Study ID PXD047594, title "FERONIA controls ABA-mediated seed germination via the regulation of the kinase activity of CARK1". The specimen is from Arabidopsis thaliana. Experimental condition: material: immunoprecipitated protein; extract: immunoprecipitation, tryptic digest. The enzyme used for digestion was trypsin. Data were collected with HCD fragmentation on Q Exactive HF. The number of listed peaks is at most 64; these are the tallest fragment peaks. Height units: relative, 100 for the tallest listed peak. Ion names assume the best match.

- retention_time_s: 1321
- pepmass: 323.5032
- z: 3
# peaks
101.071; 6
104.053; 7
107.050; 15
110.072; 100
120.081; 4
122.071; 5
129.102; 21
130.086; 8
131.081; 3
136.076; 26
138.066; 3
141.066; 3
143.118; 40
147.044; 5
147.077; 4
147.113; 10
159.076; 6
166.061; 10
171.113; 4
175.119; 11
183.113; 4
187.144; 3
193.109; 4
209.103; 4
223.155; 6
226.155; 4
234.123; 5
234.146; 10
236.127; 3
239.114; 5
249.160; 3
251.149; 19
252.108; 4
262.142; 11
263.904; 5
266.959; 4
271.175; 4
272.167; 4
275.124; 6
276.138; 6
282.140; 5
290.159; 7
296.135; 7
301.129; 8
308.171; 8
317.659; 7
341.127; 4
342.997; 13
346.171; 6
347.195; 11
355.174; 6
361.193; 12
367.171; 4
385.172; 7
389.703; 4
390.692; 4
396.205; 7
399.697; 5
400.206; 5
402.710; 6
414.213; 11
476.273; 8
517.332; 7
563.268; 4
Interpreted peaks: no ion series assigned
Interpretation: no confident match